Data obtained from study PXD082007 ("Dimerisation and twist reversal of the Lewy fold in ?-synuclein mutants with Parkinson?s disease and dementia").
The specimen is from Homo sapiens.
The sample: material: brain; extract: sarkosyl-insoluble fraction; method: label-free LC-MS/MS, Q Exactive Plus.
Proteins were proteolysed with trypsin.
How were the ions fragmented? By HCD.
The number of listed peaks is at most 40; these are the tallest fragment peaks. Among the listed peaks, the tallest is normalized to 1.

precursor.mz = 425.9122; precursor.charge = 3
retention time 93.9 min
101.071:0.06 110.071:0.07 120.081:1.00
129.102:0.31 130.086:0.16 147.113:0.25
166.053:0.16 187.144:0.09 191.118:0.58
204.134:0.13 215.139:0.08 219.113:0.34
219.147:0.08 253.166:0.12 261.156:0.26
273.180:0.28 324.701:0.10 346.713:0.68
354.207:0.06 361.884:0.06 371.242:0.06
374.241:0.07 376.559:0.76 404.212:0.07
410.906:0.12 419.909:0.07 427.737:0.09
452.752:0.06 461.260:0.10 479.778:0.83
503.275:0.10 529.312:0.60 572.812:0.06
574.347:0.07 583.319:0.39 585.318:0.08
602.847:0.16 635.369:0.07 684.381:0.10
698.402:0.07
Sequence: AFVPRTVMIGGK (99%)
Formula: C58H98N16O14S; Share of listed intensity explained: 56%; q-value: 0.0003; Observed mass: 1274.715 Da
Assignments: 120.081 (immonium F); 129.102 (y1-H2O); 130.086 (y1-NH3); 147.113 (y1); 191.118 (a2); 204.134 (y2); 219.113 (b2); 261.156 (y3); 374.241 (y4); 419.909 (p-H2O+++); 479.778 (y9++); 529.312 (y10++); 585.318 (internal PRTVM); 602.847 (y11++); 698.402 (internal PRTVMI)